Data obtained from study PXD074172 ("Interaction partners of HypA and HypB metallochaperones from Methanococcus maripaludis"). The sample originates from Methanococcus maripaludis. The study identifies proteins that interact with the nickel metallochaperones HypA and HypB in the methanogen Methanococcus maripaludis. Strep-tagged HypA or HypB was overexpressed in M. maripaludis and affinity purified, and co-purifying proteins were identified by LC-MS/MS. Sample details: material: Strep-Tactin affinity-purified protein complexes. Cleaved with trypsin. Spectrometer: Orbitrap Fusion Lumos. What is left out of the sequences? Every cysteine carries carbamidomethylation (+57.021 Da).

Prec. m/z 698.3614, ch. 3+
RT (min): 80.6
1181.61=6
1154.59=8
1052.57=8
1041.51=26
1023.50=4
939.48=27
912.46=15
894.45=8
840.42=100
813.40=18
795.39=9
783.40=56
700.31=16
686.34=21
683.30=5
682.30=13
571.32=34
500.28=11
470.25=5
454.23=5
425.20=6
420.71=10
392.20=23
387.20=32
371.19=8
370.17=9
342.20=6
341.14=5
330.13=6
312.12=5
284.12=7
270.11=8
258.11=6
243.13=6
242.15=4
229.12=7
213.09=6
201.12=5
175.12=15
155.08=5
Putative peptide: EAELQEIVQ(+0.98)LVGPDALPDR (high)
Calculated mass: 2092.0688 Da
Backbone bonds with an ion: 13 of 18
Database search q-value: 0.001
From protein: A-type ATP synthase subunit A (atpA, Q6LYE7)
Taxon: Methanococcus maripaludis
Residues the ladder does not order: E1-E3, L4-E6, P17-D18
Ion assignments:
| m/z | ion |
|---|---|
| 155.08 | internal GP |
| 175.12 | y1 |
| 201.12 | internal VQ(+0.98)-CO |
| 213.09 | internal PD |
| 229.12 | internal VQ(+0.98) |
| 242.15 | internal LQ |
| 243.13 | internal EL |
| 258.11 | internal QE |
| 270.11 | internal GPD |
| 284.12 | internal PDA |
| 312.12 | b3-H2O |
| 330.13 | b3 |
| 341.14 | internal GPDA |
| 342.20 | internal EIV |
| 370.17 | y3-NH3 |
| 371.19 | internal ELQ |
| 387.20 | y3 |
| 392.20 | y7^2+ |
| 420.71 | y8^2+ |
| 425.20 | b4-H2O |
| 500.28 | y4 |
| 571.32 | y5 |
| 682.30 | b6-H2O |
| 686.34 | y6 |
| 700.31 | b6 |
| 783.40 | y7 |
| 795.39 | b7-H2O |
| 813.40 | b7 |
| 840.42 | y8 |
| 894.45 | b8-H2O |
| 912.46 | b8 |
| 939.48 | y9 |
| 1023.50 | b9-H2O |
| 1041.51 | b9 |
| 1052.57 | y10 |
| 1154.59 | b10 |
| 1181.61 | y11 |